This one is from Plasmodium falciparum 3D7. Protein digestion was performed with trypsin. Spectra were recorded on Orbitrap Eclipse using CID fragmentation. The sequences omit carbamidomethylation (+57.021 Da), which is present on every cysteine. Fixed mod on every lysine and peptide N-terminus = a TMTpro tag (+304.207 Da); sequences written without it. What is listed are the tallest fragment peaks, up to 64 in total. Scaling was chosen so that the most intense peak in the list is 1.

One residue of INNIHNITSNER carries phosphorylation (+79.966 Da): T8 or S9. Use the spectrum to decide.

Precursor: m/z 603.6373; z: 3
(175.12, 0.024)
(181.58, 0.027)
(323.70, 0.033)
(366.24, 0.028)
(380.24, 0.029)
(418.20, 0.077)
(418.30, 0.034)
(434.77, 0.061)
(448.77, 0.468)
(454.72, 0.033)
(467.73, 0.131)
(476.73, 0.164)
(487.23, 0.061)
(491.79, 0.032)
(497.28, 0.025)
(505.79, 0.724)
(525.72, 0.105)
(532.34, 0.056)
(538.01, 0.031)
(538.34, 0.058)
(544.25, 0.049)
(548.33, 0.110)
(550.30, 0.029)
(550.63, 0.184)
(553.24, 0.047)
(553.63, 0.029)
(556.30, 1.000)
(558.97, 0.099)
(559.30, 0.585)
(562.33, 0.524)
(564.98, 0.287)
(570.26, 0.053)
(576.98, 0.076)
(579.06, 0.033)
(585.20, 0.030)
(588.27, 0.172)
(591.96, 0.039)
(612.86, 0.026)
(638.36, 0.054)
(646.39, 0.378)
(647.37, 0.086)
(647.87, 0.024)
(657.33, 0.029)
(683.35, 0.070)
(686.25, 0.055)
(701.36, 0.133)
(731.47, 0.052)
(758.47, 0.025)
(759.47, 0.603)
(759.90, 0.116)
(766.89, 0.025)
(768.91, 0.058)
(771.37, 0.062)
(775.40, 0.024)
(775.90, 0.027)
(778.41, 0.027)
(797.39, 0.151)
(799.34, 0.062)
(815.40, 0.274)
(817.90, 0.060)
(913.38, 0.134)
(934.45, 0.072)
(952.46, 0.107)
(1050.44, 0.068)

A modification at S9 accounts for y4 at 585.20 and b8 2+ at 612.86, whereas one at T8 does not. It sits on S9: INNIHNITS(ph)NER.

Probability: 0.99
Fragment annotation:
175.12: y1
418.20: y3
418.30: b1
448.77: b5 2+
476.73: y8-H3PO4 2+
487.23: y4-H3PO4
497.28: b6-NH3 2+
505.79: b6 2+
525.72: y8 2+
532.34: b2
562.33: b7 2+
585.20: y4
588.27: y5-H3PO4
612.86: b8 2+
646.39: b3
686.25: y5
701.36: y6-H3PO4
731.47: a4
759.47: b4
768.91: b11-H3PO4 2+
799.34: y6
815.40: y7-H3PO4
817.90: b11 2+
913.38: y7
952.46: y8-H3PO4
1050.44: y8